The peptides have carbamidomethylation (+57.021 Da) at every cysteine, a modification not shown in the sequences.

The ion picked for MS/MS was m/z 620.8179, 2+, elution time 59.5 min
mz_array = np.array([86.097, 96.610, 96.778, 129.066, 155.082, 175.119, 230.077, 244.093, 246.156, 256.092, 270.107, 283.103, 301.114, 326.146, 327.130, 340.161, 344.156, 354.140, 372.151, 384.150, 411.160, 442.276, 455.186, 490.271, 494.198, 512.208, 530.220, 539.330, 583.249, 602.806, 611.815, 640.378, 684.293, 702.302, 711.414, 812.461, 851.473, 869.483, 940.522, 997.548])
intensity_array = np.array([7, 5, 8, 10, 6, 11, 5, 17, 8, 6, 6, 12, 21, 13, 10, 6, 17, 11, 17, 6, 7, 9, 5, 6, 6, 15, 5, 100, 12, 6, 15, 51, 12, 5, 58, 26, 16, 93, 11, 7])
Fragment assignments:
175.119: y1+ +R
246.156: y2+ +A
442.276: y4+ +PV
539.330: y5+ +P
640.378: y6+ +T
711.414: y7+ +A
812.461: y8+ +T
869.483: y9+ +G
940.522: y10+ +A
997.548: y11+ +G
129.066: b2+ +AG
244.093: b3+ +D
301.114: b4+ +G
372.151: b5+ +A
530.220: b7+ +GT
702.302: b9+ +AT
851.473: y9-H2O+
490.271: y11-H2O++
283.103: b4-H2O+
354.140: b5-H2O+
411.160: b6-H2O+
512.208: b7-H2O+
583.249: b8-H2O+
684.293: b9-H2O+
344.156: a5+
611.815: precursor-H2O++
230.077: int(GDG)
Proposed peptide: AGDGAGTATPPVAR (prob. 0.99)
PTMs: none | Molecular formula: C51H85N17O19 | Theoretical neutral mass: 1239.6208 Da | Intensity explained: 87% | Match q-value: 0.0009 | Observed mass: 1239.621 Da | Stretches of unproven order: A1-G2, P11-V12

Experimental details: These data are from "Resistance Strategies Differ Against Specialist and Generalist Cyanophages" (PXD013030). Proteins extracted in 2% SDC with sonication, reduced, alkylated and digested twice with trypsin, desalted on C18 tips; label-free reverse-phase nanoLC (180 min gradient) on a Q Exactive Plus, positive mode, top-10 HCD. Protein cleavage by trypsin. Dissociation method: HCD.